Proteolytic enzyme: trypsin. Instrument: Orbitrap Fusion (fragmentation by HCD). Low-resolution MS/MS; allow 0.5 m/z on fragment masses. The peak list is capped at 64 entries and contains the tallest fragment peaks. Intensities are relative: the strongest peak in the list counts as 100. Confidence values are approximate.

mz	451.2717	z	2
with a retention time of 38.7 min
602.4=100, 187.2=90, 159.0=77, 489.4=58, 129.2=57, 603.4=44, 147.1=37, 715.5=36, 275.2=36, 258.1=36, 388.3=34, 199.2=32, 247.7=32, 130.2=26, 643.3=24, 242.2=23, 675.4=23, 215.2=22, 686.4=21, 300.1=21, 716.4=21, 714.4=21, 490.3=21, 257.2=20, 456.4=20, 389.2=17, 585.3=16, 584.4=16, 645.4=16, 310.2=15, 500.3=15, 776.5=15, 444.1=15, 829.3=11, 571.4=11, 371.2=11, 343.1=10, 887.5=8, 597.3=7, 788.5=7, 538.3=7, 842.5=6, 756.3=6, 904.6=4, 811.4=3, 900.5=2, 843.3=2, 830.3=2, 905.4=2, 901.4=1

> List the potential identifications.
#1 DAILTLQK (0.99)

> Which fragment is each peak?
- y1-H2O, 129.2
- y1, 147.1
- a2, 159.0
- b2, 187.2
- y2-H2O, 257.2
- y2-NH3, 258.1
- y2, 275.2
- b3, 300.1
- y3-NH3, 371.2
- y3, 388.3
- y4, 489.4
- y4 13C, 490.3
- y5-H2O, 584.4
- y5-NH3, 585.3
- y5, 602.4
- y5 13C, 603.4
- y6, 715.5
- y6 13C, 716.4

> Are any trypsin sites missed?
No missed sites.

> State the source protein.
Abnormal spindle-like microcephaly-associated protein homolog (Aspm, Q8CJ27), residues 1479 to 1486.

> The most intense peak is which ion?
Assignment for m/z 602.4: y5, i.e. the last 5 residues (LTLQK), charge 1+.